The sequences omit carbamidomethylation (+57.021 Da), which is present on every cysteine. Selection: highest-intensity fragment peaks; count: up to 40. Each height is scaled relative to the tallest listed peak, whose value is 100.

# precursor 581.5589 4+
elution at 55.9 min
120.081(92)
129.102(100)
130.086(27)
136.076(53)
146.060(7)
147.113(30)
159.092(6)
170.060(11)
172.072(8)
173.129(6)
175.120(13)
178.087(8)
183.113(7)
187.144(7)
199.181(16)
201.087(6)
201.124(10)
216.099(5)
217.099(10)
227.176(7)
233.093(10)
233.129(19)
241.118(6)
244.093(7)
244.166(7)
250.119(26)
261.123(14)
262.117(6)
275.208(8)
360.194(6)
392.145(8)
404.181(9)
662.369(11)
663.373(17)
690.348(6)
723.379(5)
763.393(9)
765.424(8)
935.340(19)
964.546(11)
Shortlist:
  NYSNGHITIPYVAKDEFVKK	0.90
Monoisotopic mass: 2322.2008 Da
Precursor error: +2.4 ppm
Matched intensity: 65%
Bond coverage: 4 of 19
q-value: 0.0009
Species: Treponema denticola
Order not shown by the fragments: N1-I9, P10-V12, A13-V18
Peak assignments: 147.11 is y1 | 275.21 is y2 | 964.55 is y8 | 662.37 is y11++ | 129.10 is y1-H2O | 130.09 is y1-NH3 | 250.12 is a2 | 172.07 is internal-NG | 233.13 is internal-PY-CO | 261.12 is internal-PY | 360.19 is internal-PYV | 392.15 is internal-DEF | 120.08 is immonium F | 136.08 is immonium Y

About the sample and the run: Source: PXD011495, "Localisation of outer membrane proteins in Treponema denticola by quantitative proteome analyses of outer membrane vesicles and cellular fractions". The sample was taken from Treponema denticola ATCC 35405. Conditions of this sample: strain: ATCC 35405. Digested with trypsin. How were the spectra acquired? On Q Exactive, using HCD.